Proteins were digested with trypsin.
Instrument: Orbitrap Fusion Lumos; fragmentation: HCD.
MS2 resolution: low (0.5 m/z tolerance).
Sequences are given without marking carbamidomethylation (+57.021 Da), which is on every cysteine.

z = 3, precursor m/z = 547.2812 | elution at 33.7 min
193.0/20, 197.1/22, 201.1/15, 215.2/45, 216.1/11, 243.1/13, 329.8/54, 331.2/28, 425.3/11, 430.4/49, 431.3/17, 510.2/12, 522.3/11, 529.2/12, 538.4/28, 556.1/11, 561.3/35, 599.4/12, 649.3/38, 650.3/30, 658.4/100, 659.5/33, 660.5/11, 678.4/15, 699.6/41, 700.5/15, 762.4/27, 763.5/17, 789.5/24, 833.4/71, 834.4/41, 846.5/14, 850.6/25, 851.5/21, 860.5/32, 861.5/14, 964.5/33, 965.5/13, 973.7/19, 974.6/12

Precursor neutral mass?
The calculation (m/z − 1.00728) × 3 returns 1638.822 Da.

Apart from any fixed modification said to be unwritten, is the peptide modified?
No, there is none to report.

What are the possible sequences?
* EIAESHLAMPMVVGR (prob. 0.99)

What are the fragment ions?
a2: 215.2
b2: 243.1
y6^2: 329.8
y3: 331.2
b4-H2O: 425.3
y4: 430.4
y4 iso1: 431.3
y10^2: 556.1
y5: 561.3
y11^2: 599.4
b6-H2O: 649.3
y6: 658.4
y6 iso1: 659.5
y13^2: 699.6
b7-H2O: 762.4
b7-H2O iso1: 763.5
y7: 789.5
b8-H2O: 833.4
b8-H2O iso1: 834.4
y8: 860.5
y8 iso1: 861.5
b9-H2O: 964.5
b9-H2O iso1: 965.5
y9: 973.7
y9 iso1: 974.6

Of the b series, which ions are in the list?
b2.